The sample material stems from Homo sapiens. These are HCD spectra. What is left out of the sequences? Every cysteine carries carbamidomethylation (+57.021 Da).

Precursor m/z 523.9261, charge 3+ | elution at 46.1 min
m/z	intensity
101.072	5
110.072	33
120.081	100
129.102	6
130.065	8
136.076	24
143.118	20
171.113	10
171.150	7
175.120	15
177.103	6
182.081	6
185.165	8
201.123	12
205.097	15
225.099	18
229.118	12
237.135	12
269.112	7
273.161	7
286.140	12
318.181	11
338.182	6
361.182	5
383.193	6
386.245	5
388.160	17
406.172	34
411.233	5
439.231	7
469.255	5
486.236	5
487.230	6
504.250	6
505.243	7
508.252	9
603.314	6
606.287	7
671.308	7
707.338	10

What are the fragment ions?
120.081 imm(F), 406.172 y3, 110.072 imm(H), 136.076 imm(Y), 143.118 internal GI-CO, 225.099 internal HS, 388.160 y3-H2O, 205.097 b2, 201.123 internal TV, 237.135 internal VH, 286.140 internal VEG, 229.118 internal VE, 318.181 b3, 171.113 internal GI, 707.338 y6, 439.231 internal TTVH, 269.112 y2, 505.243 y4, 606.287 y5, 182.081 y1, 177.103 a2, 487.230 y4-H2O, 603.314 b6, 338.182 internal TVH

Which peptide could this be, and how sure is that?
FGIVEGLM[Oxidation]TTVHSY
Confidence: 99%

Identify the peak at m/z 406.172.
That peak, m/z 406.172, is y3: the last 3 residues (HSY), charge 1+.

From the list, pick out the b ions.
b2, b3 and b6.

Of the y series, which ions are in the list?
y1, y2, y3, y4, y5 and y6.